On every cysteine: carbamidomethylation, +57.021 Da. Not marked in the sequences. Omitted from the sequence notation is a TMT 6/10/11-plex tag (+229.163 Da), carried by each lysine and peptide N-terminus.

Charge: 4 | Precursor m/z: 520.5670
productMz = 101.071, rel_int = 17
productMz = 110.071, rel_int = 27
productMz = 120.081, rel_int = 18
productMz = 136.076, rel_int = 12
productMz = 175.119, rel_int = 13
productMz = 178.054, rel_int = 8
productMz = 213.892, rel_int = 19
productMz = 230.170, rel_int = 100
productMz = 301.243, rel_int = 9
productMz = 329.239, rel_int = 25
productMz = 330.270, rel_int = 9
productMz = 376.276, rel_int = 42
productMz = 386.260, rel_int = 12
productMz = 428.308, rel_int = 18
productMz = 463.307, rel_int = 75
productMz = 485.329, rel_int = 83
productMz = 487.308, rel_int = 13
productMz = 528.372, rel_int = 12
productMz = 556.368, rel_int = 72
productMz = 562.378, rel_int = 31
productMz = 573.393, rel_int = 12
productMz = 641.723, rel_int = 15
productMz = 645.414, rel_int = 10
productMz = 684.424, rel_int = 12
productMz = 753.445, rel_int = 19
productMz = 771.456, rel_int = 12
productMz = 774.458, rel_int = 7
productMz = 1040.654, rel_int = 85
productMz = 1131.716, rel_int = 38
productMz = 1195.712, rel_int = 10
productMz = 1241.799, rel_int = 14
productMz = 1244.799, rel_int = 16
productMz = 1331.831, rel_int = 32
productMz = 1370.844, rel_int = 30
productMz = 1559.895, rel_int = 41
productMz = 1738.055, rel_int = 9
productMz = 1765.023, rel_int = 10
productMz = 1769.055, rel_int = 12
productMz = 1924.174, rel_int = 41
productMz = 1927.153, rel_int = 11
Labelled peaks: 101.07 [imm. Q], 230.17 [cleaved tag], 301.24 [a(1)], 329.24 [b(1)], 376.28 [y(1)], 428.31 [b(2)], 463.31 [y(2)], 485.33 [b(3)], 487.31 [KE internal], 528.37 [a(4)], 556.37 [b(4)], 562.38 [y(3)], 645.41 [y(4)-64], 684.42 [b(5)], 753.45 [b(6)-18], 771.46 [b(6)], 774.46 [y(5)-64], 1131.72 [y(6)-64], 1195.71 [y(6)], 1241.80 [b(8)], 1244.80 [y(7)-64], 1331.83 [y(8)-64], 1370.84 [b(9)]
Best hit: VVGAQSLKEM(ox)VSK
Confidence in the match: firm
PTMs: oxidation on M10 | Calculated monoisotopic mass: 2078.2378 Da | Explained intensity: 66% | Bond coverage: 12 of 12 | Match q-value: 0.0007 | Source protein: 6-phosphogluconate dehydrogenase, decarboxylating (PGD, P52209) | Position in protein: 52-64 | Species: Homo sapiens | Precursor neutral mass: 2078.239 Da | Residues whose order the peaks leave open: none

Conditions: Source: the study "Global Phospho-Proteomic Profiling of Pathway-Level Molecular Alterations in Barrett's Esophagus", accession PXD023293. The sample was obtained from Homo sapiens. Sample conditions: material: esophageal biopsy; multiplexed: Barrett's esophagus, paired adjacent normal and non-Barrett's control biopsies. Proteolysis was carried out with trypsin. Acquired on Q Exactive HF-X. Multiply charged fragments may be listed at their singly charged m/z, since the data were charge-deconvoluted.